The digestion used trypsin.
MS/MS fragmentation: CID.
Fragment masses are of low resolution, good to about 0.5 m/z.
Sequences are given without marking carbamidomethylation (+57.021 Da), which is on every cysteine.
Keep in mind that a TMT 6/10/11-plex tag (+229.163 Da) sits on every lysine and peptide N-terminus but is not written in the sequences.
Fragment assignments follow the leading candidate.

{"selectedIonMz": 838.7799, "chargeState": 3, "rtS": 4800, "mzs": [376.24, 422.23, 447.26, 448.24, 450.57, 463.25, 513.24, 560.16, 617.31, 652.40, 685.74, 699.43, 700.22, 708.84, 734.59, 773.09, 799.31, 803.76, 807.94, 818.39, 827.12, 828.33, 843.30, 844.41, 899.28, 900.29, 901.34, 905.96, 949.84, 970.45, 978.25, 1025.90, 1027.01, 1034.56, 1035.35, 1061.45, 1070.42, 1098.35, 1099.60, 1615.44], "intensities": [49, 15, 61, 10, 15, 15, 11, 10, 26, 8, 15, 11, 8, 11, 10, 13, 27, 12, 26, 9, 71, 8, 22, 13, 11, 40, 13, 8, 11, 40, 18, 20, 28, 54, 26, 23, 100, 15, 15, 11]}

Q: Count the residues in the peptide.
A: Peptide length = 20 residues.

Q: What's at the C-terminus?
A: Lysine (K)

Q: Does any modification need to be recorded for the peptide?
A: No reportable modification.

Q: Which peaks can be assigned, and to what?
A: y1 (376.24), y6++ (422.23), y2 (447.26), y2 isotope (448.24), b3 (513.24), y3 (560.16), y4 (617.31), b11++ (685.74), b4 (699.43), y12++ (708.84), y13++ (773.09), b13++ (807.94), b14-H2O++ (827.12), y6 (843.30), y6 isotope (844.41), b6 (899.28), y7 (900.29), y7 isotope (901.34), b16++ (949.84), b7 (970.45), b17++ (978.25), b18++ (1034.56), b19++ (1070.42), b8 (1098.35)

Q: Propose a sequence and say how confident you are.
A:
1. LAVWEAAQNGTDEGPEGLAK: 0.99

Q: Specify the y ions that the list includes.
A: y1, y2, y3, y4, y6, y7, y12 and y13.

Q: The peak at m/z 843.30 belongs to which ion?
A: m/z 843.30 = y6; the last 6 residues (PEGLAK), charge 1+.

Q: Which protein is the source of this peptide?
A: Ubiquitin-associated protein 2 (Ubap2, Q91VX2), residues 212 to 231.

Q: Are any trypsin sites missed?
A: Zero missed sites.